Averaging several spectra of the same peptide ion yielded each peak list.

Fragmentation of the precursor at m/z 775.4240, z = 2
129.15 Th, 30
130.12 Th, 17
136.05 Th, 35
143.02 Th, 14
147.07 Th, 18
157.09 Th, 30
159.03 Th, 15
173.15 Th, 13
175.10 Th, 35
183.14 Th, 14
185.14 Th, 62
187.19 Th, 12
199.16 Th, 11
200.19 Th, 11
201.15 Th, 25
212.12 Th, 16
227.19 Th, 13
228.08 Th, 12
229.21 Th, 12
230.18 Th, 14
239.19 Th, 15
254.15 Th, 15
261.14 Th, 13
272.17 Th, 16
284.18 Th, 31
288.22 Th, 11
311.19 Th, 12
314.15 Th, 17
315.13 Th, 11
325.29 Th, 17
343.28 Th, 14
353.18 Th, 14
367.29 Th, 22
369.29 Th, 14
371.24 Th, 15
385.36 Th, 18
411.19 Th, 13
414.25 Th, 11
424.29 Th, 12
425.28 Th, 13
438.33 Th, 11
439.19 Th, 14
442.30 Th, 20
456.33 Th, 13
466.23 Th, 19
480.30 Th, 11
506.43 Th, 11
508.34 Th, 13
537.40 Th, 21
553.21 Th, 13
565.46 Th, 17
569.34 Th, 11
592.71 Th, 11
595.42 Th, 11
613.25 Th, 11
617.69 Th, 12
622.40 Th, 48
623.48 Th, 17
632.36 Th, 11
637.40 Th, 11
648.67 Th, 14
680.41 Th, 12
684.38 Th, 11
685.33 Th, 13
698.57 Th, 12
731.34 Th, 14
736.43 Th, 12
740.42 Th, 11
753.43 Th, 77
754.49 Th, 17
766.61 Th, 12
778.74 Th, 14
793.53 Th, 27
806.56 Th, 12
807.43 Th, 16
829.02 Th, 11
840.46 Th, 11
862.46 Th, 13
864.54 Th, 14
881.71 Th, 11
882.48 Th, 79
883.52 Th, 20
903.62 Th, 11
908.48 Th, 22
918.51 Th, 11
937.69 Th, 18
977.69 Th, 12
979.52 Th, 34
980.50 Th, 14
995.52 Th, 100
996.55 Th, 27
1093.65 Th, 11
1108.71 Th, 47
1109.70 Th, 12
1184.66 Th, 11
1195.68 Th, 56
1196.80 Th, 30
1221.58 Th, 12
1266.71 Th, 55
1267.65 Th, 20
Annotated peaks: 136.05 -> Imm-Y | 157.09 -> a2 | 175.10 -> y1 | 185.14 -> b2 | 284.18 -> b3 | 414.25 -> a5 | 424.29 -> b5-H2O | 442.30 -> b5 | 537.40 -> b6-H2O | 565.46 -> y4 | 622.40 -> y5 | 623.48 -> y5 isotope | 736.43 -> y6-NH3 | 753.43 -> y6 | 754.49 -> y6 isotope | 766.61 -> precursor-H2O^2+ | 882.48 -> y7 | 883.52 -> y7 isotope | 995.52 -> y8 | 996.55 -> y8 isotope | 1108.71 -> y9 | 1109.70 -> y9 isotope | 1195.68 -> y10 | 1196.80 -> y10 isotope | 1266.71 -> y11 | 1267.65 -> y11 isotope
Likeliest peptide: LAVASLLEMGYQVR (99%)
Molecular formula: C69H116N18O20S

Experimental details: Source species: Zea mays. Fragmentation: HCD. Fragments were measured at unit resolution, so match them within 0.5 m/z.